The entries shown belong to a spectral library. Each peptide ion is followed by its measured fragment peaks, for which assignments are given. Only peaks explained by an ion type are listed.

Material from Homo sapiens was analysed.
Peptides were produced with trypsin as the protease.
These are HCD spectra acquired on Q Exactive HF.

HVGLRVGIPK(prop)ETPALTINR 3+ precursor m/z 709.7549
158.093	25	y1-NH3
169.098	37	int. PA
175.120	163	y1
209.141	514	a2
237.136	391	b2
254.187	42	int. PK(prop)-CO
272.135	42	y2-NH3
282.183	142	int. PK(prop)
289.162	28	y2
392.739	165	y7 2+
402.246	28	y3
411.226	105	int. PK(prop)E
416.764	159	b8 2+
503.297	123	y4
512.273	72	int. PK(prop)ET
557.352	156	b10 2+
616.379	102	y5
621.874	148	b11 2+
639.369	55	y11-H2O 2+
648.371	244	y11 2+
663.390	69	b12-H2O 2+
672.396	185	b12 2+
687.415	113	y6
703.746	40	parent-H2O 3+
704.088	85	parent-NH3 3+
719.437	38	b7
784.472	726	y7
804.523	198	a8
832.520	488	b8
885.524	197	y8
946.066	999	y17 2+
995.603	405	y18 2+
1014.563	217	y9
1198.688	52	y10
1242.730	80	b11
1295.724	115	y11
1325.780	38	b12-H2O
1343.795	47	b12
Match confidence: 90%

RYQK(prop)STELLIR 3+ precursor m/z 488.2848
102.056	119	immonium E
112.088	105	immonium R-NH3
136.077	73	immonium Y
157.110	62	y1-H2O
158.093	84	y1-NH3
175.120	769	y1
271.178	124	y2-NH3
288.203	318	y2
316.681	342	b4 2+
320.172	166	b2
351.191	121	b5-H2O 2+
356.217	49	int. ELL
360.199	75	b5 2+
401.289	630	y3
401.713	65	b6-H2O 2+
420.235	136	a3
448.232	573	b3
514.372	999	y4
625.407	177	y5-H2O
632.357	585	b4
643.416	850	y5
691.391	76	a5
701.368	92	b5-H2O
719.388	176	b5
744.464	545	y6
792.434	56	a6
802.424	126	b6-H2O
813.486	70	y7-H2O
820.436	92	b6
831.499	368	y7
949.479	205	b7
Match confidence: 90%